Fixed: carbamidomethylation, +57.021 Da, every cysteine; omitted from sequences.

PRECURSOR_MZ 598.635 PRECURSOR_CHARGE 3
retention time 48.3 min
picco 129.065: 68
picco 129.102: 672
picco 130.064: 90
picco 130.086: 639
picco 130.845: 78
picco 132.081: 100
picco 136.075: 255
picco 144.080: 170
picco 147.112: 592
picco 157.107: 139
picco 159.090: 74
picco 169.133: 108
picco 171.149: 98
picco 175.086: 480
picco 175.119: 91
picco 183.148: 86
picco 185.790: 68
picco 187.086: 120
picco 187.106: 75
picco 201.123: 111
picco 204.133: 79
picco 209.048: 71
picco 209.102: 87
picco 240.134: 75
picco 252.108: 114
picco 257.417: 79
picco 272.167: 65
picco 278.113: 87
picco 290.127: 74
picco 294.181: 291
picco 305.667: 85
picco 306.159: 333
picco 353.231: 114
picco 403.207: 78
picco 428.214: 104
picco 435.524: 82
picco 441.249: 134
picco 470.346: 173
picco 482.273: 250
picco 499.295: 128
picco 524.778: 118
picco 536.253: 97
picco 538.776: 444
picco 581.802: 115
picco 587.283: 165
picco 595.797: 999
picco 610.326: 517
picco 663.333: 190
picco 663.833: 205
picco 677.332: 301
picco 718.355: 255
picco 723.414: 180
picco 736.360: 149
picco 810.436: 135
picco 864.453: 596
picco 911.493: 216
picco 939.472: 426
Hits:
1. RPVEQLSEHNYFFK | 99%
Modified residues: none
Molecular formula: C83H120N22O23
Intensity explained: 61%
Bonds covered: 11 of 13
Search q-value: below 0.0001
Protein's organism: Nitrospira moscoviensis
Observed mass: 1792.883 Da
Order not fixed by the main ion series: R1-V3
Assigned peaks: 147.112 -> y1 +K, 294.181 -> y2 +F, 441.249 -> y3 +F, 718.355 -> y5 +NY, 428.214 -> y6(2+) +H, 536.253 -> y8(2+) +SE, 353.231 -> b3 +RPV, 482.273 -> b4 +E, 610.326 -> b5 +Q, 305.667 -> b5(2+), 723.414 -> b6 +L, 810.436 -> b7 +S, 939.472 -> b8 +E, 538.776 -> b9(2+) +H, 595.797 -> b10(2+) +N, 677.332 -> b11(2+) +Y, 129.102 -> y1-H2O, 130.086 -> y1-NH3, 587.283 -> y4-NH3, 911.493 -> a8, 201.123 -> internal-LS, 252.108 -> internal-HN, 278.113 -> internal-NY, 136.075 -> imm Y

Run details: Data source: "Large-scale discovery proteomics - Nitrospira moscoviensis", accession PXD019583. The origin of the sample is Nitrospira moscoviensis. The sample: run type: fraction series; strain: M-1; genome: NZ_CP011801.1; material: cells; medium: NOB mineral salts medium with nitrite; setting: membrane bioreactor, steady state; extract: soluble protein fraction, high pH reversed-phase fractionated; fraction: high pH fraction 8. Protease for the digest: trypsin. The data come from Q Exactive.